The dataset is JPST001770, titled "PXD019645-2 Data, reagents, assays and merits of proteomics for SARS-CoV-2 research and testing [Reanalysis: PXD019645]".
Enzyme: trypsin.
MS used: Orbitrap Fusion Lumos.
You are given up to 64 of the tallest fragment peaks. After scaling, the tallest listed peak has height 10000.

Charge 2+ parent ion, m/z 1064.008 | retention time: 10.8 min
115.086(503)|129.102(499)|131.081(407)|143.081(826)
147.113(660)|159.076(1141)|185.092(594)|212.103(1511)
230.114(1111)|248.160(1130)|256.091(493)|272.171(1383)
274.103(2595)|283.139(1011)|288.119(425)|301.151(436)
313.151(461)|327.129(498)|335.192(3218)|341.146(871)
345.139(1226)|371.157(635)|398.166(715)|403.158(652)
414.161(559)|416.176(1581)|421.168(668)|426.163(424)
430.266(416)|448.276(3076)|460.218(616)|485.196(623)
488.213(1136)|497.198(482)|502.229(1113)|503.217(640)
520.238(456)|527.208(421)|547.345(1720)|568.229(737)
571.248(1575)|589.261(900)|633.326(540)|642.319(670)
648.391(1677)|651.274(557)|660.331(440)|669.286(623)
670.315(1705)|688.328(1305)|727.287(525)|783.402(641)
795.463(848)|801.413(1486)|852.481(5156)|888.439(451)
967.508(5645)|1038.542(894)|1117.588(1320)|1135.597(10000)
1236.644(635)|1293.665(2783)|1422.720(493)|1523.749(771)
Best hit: AASADSTTEGTPADGFTVLSTK
Posterior probability: 99%
Chemical formula: C89H143N23O37; Theoretical neutral mass: 2126.0015 Da; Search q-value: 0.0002; Measured neutral mass: 2126.001 Da
Interpreted peaks: 147.113 y1+, 248.160 y2+, 335.192 y3+, 448.276 y4+, 547.345 y5+, 648.391 y6+, 795.463 y7+, 852.481 y8+, 967.508 y9+, 1038.542 y10+, 1135.597 y11+, 1236.644 y12+, 1293.665 y13+, 1422.720 y14+, 1523.749 y15+, 143.081 b2+, 230.114 b3+, 301.151 b4+, 416.176 b5+, 129.102 y1-H2O+, 430.266 y4-H2O+, 1117.588 y11-H2O+, 212.103 b3-H2O+, 283.139 b4-H2O+, 398.166 b5-H2O+, 485.196 b6-H2O+, 115.086 a2+, 131.081 int. AS-CO, 159.076 int. AS, 256.091 int. SAD-H2O, 274.103 int. SAD, 288.119 int. TEG, 341.146 int. PADG, 345.139 int. ASAD, 421.168 int. DGFT, 488.213 int. PADGF, 589.261 int. PADGFT